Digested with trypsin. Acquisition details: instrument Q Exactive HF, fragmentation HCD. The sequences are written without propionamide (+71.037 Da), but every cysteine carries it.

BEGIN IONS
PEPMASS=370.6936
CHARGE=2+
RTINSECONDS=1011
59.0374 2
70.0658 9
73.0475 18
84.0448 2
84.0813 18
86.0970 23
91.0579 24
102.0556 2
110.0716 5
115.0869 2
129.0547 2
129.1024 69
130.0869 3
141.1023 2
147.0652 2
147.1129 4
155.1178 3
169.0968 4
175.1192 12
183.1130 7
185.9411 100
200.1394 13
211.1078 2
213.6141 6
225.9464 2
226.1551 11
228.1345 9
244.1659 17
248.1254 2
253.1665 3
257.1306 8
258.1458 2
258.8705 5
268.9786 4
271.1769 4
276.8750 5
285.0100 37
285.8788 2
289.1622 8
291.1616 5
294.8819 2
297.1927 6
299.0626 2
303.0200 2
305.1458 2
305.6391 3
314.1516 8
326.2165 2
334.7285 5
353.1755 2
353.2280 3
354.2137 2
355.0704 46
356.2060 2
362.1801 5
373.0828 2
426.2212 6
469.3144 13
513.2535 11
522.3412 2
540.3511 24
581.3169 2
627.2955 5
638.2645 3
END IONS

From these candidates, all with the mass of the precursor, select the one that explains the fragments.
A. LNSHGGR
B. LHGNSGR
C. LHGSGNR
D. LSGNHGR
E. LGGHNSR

It's A: LNSHGGR. Match counts for b and y ions: 9 for A, 3 for B, 4 for C, 4 for D and 6 for E.

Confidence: very strong, 98%
Ions assigned: 86.10 [imm(L/I)] | 110.07 [imm(H)] | 175.12 [y1] | 200.14 [a2] | 211.11 [b2-NH3] | 213.61 [y4++] | 228.13 [b2] | 248.13 [y5-H2O++] | 257.13 [y5++] | 289.16 [y3] | 305.15 [y6-H2O++] | 305.64 [y6-NH3++] | 314.15 [y6++] | 362.18 [precursor-NH3++] | 426.22 [y4] | 513.25 [y5] | 627.30 [y6]